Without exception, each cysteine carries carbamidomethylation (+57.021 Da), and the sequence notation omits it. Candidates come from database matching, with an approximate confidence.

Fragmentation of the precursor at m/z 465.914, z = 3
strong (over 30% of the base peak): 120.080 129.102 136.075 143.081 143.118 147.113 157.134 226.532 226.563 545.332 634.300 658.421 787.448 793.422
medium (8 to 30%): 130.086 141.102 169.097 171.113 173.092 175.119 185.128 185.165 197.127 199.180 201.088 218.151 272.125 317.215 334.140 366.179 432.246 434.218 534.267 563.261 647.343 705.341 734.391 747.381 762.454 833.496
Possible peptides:
1. AVADFVAGKGDFAK: probable, 90%
Modifications: none | Molecular formula: C64H98N16O19 | Theoretical neutral mass: 1394.7194 Da | Explained intensity: 35% | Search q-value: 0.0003 | Protein: NADH-ubiquinone oxidoreductase 78 kDa subunit, mitochondrial (FOMPIDRAFT_161048, S8F480) | Location: 464-477 | Order not fixed by the main ion series: A1-V2, A3-V6, A7-F12
Annotation: 120.080 imm. F, 129.102 y(1)-H2O, 130.086 y(1)-NH3, 143.118 a(2), 147.113 y(1), 171.113 b(2), 218.151 y(2), 334.140 internal-ADF, 647.343 y(6)-H2O, 793.422 y(8)
Another precursor seems to contribute: IHDPALLAEQMR, 3+, precursor 465.25. Ions: 175.119 y(1), 366.179 b(3), 434.218 y(3), 534.267 b(5), 563.261 y(4), 634.300 y(5), 747.381 y(6)

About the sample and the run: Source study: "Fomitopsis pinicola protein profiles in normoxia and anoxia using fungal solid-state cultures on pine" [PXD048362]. Source organism: Fomitopsis pinicola. The peptides come from proteins digested with trypsin. Spectra were acquired on Orbitrap Exploris 480.